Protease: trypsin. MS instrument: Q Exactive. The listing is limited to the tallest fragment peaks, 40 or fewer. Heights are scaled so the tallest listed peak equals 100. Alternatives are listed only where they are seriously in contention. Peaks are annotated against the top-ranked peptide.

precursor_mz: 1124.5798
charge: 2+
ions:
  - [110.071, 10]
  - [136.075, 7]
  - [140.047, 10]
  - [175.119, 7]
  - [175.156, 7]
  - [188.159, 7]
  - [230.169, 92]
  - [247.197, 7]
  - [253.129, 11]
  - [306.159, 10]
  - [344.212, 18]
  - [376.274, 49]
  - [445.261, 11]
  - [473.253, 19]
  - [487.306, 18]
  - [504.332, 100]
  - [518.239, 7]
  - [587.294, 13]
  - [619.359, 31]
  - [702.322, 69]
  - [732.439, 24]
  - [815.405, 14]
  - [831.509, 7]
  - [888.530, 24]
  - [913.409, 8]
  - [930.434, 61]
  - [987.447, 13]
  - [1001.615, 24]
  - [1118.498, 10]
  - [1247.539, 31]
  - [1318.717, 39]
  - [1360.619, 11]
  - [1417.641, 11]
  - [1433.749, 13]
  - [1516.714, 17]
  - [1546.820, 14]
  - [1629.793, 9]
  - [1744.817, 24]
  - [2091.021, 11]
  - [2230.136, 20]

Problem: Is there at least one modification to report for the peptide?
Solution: Yes. To be listed: a TMT 6/10/11-plex tag on the N-terminus and a TMT 6/10/11-plex tag on K16.

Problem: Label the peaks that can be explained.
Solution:
ion	m/z
tag ion	230.169
b1	344.212
y1	376.274
a2	445.261
b2	473.253
y2-NH3	487.306
y2	504.332
b3	587.294
y3	619.359
b4	702.322
y4	732.439
b5	815.405
y5	831.509
y6	888.530
b6-NH3	913.409
b6	930.434
b7	987.447
y7	1001.615
b8	1118.498
b9	1247.539
y10	1318.717
b10	1360.619
b11	1417.641
y11	1433.749
b12	1516.714
y12	1546.820
b13	1629.793
b14	1744.817

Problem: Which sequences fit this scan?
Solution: [TMT6plex]-NENDLDGMELGVIDQK[TMT6plex] (99%)

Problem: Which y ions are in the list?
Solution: y1, y2, y3, y4, y5, y6, y7, y10, y11 and y12.

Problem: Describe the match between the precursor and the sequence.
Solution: Theory gives m/z 1124.5802; the error is then -0.4 ppm.

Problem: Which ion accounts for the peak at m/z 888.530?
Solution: The signal at m/z 888.530 is annotated y6: the last 6 residues (GVIDQK), charge 1+.